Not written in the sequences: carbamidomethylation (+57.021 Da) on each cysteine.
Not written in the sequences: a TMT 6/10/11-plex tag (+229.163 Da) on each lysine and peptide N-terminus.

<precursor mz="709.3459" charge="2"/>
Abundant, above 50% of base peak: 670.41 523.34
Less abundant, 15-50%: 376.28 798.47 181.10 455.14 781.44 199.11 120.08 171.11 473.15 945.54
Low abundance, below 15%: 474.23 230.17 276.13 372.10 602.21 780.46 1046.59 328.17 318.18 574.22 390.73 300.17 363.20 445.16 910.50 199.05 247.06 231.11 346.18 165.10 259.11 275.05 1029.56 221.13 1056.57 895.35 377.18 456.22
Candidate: EDCCTKF, 0.80; alternatively none of these, 0.20
Neutral mass: 1416.677 Da
Assigned peaks: 523.34 y2, 474.23 b2, 895.35 b5, 456.22 b2-H2O, 120.08 imm F, 230.17 intact tag

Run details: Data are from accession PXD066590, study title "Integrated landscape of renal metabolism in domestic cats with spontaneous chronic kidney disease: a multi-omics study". This sample is of Felis catus origin. Digested with trypsin. The data come from Orbitrap Fusion Lumos.